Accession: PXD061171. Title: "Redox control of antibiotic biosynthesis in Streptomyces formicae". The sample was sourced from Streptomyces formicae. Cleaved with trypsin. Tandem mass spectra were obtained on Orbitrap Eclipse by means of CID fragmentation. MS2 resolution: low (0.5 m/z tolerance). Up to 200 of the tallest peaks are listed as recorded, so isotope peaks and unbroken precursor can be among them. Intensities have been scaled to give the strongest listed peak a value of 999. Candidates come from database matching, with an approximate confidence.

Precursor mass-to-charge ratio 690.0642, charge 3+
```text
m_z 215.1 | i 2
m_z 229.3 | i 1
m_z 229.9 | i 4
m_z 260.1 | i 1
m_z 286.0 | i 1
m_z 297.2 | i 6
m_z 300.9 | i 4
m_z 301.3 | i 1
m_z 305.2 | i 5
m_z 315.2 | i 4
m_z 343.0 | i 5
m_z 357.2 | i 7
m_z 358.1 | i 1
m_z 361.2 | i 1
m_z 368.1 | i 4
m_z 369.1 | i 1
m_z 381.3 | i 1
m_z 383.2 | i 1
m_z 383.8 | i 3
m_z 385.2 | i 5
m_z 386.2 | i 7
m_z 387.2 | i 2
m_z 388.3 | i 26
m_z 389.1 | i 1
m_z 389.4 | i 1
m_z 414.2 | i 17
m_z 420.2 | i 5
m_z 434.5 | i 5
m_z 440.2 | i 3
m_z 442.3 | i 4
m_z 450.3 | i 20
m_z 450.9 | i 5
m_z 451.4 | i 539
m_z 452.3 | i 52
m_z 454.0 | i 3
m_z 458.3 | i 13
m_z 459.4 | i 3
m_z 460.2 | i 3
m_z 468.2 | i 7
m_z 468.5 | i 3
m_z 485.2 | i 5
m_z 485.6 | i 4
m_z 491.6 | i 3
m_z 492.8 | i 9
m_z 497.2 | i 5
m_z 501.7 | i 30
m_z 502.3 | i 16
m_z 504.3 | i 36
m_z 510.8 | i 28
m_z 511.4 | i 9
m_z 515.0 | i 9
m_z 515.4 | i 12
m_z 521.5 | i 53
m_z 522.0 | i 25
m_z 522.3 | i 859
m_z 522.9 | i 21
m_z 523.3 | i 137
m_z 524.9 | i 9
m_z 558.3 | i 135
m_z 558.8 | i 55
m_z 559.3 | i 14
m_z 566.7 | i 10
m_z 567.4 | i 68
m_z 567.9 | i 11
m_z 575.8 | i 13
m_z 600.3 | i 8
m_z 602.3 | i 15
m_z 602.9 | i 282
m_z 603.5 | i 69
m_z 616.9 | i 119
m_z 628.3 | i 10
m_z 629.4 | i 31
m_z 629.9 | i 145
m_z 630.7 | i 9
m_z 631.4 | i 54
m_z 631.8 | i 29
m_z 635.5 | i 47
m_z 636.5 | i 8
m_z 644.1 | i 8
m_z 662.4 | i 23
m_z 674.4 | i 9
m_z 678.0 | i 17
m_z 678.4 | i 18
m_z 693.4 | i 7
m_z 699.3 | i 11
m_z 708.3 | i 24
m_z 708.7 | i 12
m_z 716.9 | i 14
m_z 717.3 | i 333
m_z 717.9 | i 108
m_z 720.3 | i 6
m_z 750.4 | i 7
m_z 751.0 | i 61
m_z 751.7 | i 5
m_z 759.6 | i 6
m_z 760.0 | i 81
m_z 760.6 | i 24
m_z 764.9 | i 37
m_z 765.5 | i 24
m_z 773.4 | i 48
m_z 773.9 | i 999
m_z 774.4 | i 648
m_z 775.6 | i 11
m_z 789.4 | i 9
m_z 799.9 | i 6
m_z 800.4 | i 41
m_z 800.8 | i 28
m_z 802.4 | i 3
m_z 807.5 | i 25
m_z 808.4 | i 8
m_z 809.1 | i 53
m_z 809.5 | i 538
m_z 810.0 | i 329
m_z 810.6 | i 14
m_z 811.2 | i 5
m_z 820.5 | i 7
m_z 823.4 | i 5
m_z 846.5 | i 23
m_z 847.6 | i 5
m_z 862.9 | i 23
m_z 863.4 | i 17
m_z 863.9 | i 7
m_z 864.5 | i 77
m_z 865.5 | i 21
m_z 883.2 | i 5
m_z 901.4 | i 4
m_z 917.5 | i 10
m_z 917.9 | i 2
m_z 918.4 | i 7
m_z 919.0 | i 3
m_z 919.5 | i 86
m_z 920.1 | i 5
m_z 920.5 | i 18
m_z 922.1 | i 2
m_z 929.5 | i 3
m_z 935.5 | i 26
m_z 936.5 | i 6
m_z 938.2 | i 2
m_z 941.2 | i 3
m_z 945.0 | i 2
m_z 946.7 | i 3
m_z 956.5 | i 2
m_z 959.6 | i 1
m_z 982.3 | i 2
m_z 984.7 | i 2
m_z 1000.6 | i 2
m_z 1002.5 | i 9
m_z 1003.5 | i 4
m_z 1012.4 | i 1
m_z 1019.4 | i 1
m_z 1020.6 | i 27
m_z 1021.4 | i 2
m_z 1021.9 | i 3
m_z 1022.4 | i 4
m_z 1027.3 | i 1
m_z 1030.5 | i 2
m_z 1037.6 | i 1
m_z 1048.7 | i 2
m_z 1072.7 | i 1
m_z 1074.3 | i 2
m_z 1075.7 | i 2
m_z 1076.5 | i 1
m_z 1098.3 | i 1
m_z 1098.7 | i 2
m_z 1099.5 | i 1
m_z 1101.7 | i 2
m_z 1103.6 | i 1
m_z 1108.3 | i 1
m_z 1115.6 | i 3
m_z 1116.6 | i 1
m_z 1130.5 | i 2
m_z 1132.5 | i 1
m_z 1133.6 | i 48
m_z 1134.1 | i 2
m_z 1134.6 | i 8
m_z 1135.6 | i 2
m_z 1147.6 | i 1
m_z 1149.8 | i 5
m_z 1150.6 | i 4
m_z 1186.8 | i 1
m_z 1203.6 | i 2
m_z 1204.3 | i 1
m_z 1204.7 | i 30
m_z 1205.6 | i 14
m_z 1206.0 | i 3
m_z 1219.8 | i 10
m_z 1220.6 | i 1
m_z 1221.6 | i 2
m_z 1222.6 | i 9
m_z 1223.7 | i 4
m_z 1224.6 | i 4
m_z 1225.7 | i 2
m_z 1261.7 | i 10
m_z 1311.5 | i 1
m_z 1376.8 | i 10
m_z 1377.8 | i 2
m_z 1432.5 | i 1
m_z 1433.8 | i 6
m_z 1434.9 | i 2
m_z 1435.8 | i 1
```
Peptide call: (tmtpro)-EEVGTVTLAGDGIAK(tmtpro), probability 0.99
Modified residues: a TMTpro tag on the N-terminus and a TMTpro tag on K15
Formula: C78[13C]14H156N18[15N]4O30
Monoisotopic mass: 2067.1709 Da
Error: -0.1 ppm
Intensity explained: 61%
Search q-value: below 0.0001
Taxon: Streptomyces formicae
Order not shown by the fragments: E1-V3, G4-V6, D11-G12
Peak assignments: 451.4 -> y1, 452.3 -> y1 M+1, 504.3 -> y2-H2O, 510.8 -> b7^2+, 522.3 -> y2, 558.3 -> b8-H2O^2+, 567.4 -> b8^2+, 602.9 -> b9^2+, 631.4 -> b10^2+, 635.5 -> y3, 636.5 -> y3 M+1, 662.4 -> b3, 717.3 -> b12^2+, 764.9 -> b13-H2O^2+, 773.9 -> b13^2+, 800.4 -> b14-H2O^2+, 807.5 -> y5, 808.4 -> y5 M+1, 809.1 -> y14-H2O^2+, 809.5 -> b14^2+, 846.5 -> y6-H2O, 847.6 -> y6-H2O M+1, 864.5 -> y6, 865.5 -> y6 M+1, 919.5 -> b6, 935.5 -> y7, 936.5 -> y7 M+1, 1020.6 -> b7, 1021.4 -> b7 M+1, 1133.6 -> b8, 1204.7 -> b9, 1205.6 -> b9 M+1